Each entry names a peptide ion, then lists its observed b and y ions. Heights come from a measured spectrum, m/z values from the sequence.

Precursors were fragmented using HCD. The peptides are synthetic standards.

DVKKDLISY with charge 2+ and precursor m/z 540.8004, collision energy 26
182.081[29] (y1)
215.103[14] (b2)
269.113[100] (y2)
293.663[1] (b5^2+)
343.198[1] (b3)
350.205[1] (b6^2+)
382.197[3] (y3)
406.747[8] (b7^2+)
433.753[25] (y7^2+)
450.263[19] (b8^2+)
471.293[3] (b4)
483.287[56] (y8^2+)
495.281[1] (y4)
586.320[2] (b5)
610.308[1] (y5)
699.404[6] (b6)
738.403[5] (y6)
812.488[28] (b7)
866.498[10] (y7)
899.520[5] (b8)

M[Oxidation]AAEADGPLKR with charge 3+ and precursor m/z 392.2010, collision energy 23
175.119[12] (y1)
219.080[16] (b2)
257.179[6] (y4^2+)
285.690[100] (y5^2+)
290.117[5] (b3)
303.214[4] (y2)
343.203[15] (y6^2+)
378.722[36] (y7^2+)
416.298[5] (y3)
419.159[3] (b4)
443.243[29] (y8^2+)
478.762[80] (y9^2+)
513.351[4] (y4)
514.280[34] (y10^2+)
570.372[13] (y5)
605.224[4] (b6)
685.399[6] (y6)
756.436[8] (y7)

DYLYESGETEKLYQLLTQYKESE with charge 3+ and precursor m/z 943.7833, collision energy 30
148.060[34] (y1)
235.092[7] (y2)
279.098[100] (b2)
392.180[56] (y6^2+)
392.182[56] (b3)
492.230[30] (y4)
555.245[13] (b4)
655.293[29] (y5)
783.352[9] (y6)
860.391[10] (b14^2+)
884.400[48] (y7)
936.983[13] (y15^2+)
997.484[22] (y8)
1030.015[17] (y17^2+)
1073.531[33] (y18^2+)
1110.568[18] (y9)
1138.052[25] (y19^2+)
1219.584[47] (y20^2+)
1238.626[11] (y10)
1276.126[15] (y21^2+)

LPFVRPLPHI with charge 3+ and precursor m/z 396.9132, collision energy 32
132.102[7] (y1)
211.144[7] (b2)
269.161[21] (y2)
307.195[5] (b5^2+)
355.721[45] (b6^2+)
366.214[24] (y3)
416.264[9] (y7^2+)
489.798[34] (y8^2+)
538.324[16] (y9^2+)
576.350[5] (y5)
613.382[44] (b5)
710.435[100] (b6)
732.452[4] (y6)
823.519[2] (b7)
831.520[10] (y7)
978.588[11] (y8)

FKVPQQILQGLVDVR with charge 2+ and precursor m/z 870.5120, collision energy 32
175.119[9] (y1)
274.187[84] (y2)
276.171[55] (b2)
375.239[60] (b3)
389.214[7] (y3)
472.292[1] (b4)
488.283[5] (y4)
570.840[1] (y10^2+)
600.350[1] (b5)
601.367[4] (y5)
626.874[2] (b11^2+)
634.870[1] (y11^2+)
658.388[23] (y6)
683.396[43] (y12^2+)
728.409[2] (b6)
732.930[10] (y13^2+)
733.922[2] (b13^2+)
786.447[19] (y7)
796.978[1] (y14^2+)
841.493[3] (b7)
899.531[32] (y8)
954.577[2] (b8)
1012.615[19] (y9)
1082.636[2] (b9)
1139.657[1] (b10)
1140.674[25] (y10)
1252.741[3] (b11)
1268.732[6] (y11)
1351.810[1] (b12)
1365.785[100] (y12)
1464.853[9] (y13)
1466.837[6] (b13)

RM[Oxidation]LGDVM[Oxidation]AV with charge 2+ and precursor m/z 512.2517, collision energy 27
118.086[10] (y1)
189.123[39] (y2)
295.142[1] (b5^2+)
304.144[1] (b2)
336.159[10] (y3)
344.676[14] (b6^2+)
417.228[2] (b3)
418.194[100] (b7^2+)
435.227[2] (y4)
453.712[19] (b8^2+)
474.249[2] (b4)
589.276[19] (b5)
688.345[70] (b6)
720.360[1] (y7)
835.380[66] (b7)
906.417[21] (b8)

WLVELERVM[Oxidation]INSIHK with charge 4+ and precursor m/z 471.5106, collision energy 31
147.113[17] (y1)
242.648[2] (y4^2+)
284.172[31] (y2)
300.171[16] (b2)
397.256[5] (y3)
399.239[3] (b3)
452.587[3] (y11^3+)
463.758[6] (b7^2+)
484.288[28] (y4)
528.624[7] (y13^3+)
557.313[12] (y9^2+)
598.331[22] (y5)
621.835[31] (y10^2+)
678.377[77] (y11^2+)
711.415[29] (y6)
742.898[100] (y12^2+)
743.890[31] (b12^2+)
792.432[17] (y13^2+)

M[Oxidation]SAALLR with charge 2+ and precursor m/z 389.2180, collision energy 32
175.119[51] (y1)
235.075[20] (b2)
236.666[2] (y4^2+)
272.184[3] (y5^2+)
288.203[45] (y2)
306.112[8] (b3)
377.149[1] (b4)
401.287[70] (y3)
472.324[100] (y4)
543.361[71] (y5)
630.393[47] (y6)

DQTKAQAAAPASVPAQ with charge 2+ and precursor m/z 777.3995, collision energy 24
147.076[11] (y1)
218.114[4] (y2)
244.093[1] (b2)
315.166[100] (y3)
345.140[1] (b3)
407.706[1] (b8^2+)
414.235[3] (y4)
443.225[1] (b9^2+)
473.235[1] (b4)
491.751[1] (b10^2+)
501.267[1] (y5)
527.270[1] (b11^2+)
544.273[1] (b5)
570.786[1] (b12^2+)
572.304[1] (y6)
620.320[1] (b13^2+)
655.857[1] (y14^2+)
668.846[1] (b14^2+)
669.357[12] (y7)
672.331[2] (b6)
704.365[1] (b15^2+)
740.394[4] (y8)
743.368[2] (b7)
811.431[1] (y9)
814.405[4] (b8)
882.468[1] (y10)
885.442[12] (b9)
982.495[1] (b10)
1010.527[1] (y11)
1053.532[2] (b11)
1081.564[1] (y12)
1140.564[1] (b12)
1209.659[1] (y13)
1239.633[23] (b13)
1310.706[1] (y14)
1407.723[1] (b15)

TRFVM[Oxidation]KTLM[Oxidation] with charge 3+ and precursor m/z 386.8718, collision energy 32
166.053[57] (y1)
203.116[3] (b3^2+)
258.156[83] (b2)
279.137[14] (y2)
326.168[3] (b5^2+)
380.185[7] (y3)
390.215[2] (b6^2+)
405.224[100] (b3)
440.739[6] (b7^2+)
497.281[8] (b8^2+)
504.293[60] (b4)
508.280[19] (y4)
529.280[3] (y8^2+)
651.328[10] (b5)
655.315[11] (y5)
779.423[5] (b6)